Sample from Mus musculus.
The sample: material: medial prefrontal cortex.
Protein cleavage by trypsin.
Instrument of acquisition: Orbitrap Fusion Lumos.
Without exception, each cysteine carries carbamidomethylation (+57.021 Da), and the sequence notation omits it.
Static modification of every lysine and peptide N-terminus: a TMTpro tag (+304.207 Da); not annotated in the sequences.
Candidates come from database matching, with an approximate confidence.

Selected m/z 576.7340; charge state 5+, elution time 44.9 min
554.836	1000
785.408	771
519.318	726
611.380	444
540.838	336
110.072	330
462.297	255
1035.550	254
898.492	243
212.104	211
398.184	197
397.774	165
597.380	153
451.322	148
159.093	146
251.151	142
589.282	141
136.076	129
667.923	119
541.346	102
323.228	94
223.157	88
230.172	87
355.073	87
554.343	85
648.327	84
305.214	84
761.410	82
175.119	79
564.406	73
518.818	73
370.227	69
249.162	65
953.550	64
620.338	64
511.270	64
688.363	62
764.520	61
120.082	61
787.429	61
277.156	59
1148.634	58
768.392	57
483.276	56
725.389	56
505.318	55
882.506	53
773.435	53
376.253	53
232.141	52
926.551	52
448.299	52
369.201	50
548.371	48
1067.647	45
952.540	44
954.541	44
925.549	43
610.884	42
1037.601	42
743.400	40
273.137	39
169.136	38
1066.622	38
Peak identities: 175.119 = y1, 232.141 = y2, 369.201 = y3, 589.282 = y5, 688.363 = y6, 785.408 = y7, 898.492 = y8, 1035.550 = y9, 1148.634 = y10, 397.774 = b2 2+, 462.297 = b3 2+, 519.318 = b4 2+, 554.836 = b5 2+, 611.380 = b6 2+, 667.923 = b7 2+, 212.104 = PN internal, 223.157 = LH-CO internal, 251.151 = LH internal, 398.184 = PNW internal, 511.270 = LPNW internal, 648.327 = PNWLH internal, 761.410 = PNWLHL internal, 110.072 = immonium H, 136.076 = immonium Y, 159.093 = immonium W, 305.214 = tag ion
Candidate peptides:
1) GKENALLPNWLHLPVGYHGR (firm)
Modifications: only the fixed ones
Molecular formula: C121[13C]14H209N33[15N]4O32
Intensity explained: 69%
Cleavages seen: 15 of 19
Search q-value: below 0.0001
Protein match: Fumarylacetoacetase (Fah, P35505)
Protein's organism: Mus musculus
Residues the ladder does not order: G1-K2, P8-W10, G16-Y17